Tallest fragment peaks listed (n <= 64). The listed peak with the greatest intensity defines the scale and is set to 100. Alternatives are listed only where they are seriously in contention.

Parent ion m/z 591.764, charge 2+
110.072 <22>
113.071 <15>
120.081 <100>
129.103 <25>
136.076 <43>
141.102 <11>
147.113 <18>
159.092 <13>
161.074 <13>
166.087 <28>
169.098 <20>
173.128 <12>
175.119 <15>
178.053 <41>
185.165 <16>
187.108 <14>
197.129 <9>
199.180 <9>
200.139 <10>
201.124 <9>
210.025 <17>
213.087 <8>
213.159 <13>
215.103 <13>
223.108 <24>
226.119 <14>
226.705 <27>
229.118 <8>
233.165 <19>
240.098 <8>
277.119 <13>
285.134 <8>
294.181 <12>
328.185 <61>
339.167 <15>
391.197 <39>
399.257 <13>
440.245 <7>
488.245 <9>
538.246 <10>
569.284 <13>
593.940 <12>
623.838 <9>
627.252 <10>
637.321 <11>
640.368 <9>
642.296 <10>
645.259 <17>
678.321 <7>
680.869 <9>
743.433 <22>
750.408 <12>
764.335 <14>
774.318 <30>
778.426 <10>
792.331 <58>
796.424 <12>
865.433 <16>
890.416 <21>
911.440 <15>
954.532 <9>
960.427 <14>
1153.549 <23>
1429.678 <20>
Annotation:
ion	m/z
y1 +F	166.09
y2 +G	223.11
y4 +PA	391.20
b2 +HF	285.13
b6	645.26
b7 +F	792.33
b9 +PA	960.43
b6-H2O	627.25
b7-H2O	774.32
a7	764.34
int(PAG)	226.12
Imm-H	110.07
Imm-F	120.08
Suggested sequence: HFTDGSFPAGF
Confidence: 99%
Mods: none
Monoisotopic mass: 1181.5142 Da
Matched intensity: 32%
Bond coverage: 5 of 10
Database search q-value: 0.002
Source protein: Spindlin interactor and repressor of chromatin-binding protein (SPINDOC, Q9BUA3)
Location: 264-274
Species: Homo sapiens
Residues the ladder does not order: H1-F2, T3-S6, P8-A9

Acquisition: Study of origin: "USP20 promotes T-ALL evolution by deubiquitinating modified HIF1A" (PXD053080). The biological material was derived from Homo sapiens. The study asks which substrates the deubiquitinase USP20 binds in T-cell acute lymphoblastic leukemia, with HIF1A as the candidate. Sample conditions: material: cell lysate immunoprecipitate; genotype: USP20-Flag overexpression; treatment: anti-Flag (USP20-Flag) pull-down. Proteolysis: trypsin. Acquired on Orbitrap Exploris 480. Fragment peaks have been charge-reduced to 1+ wherever their charge could be determined.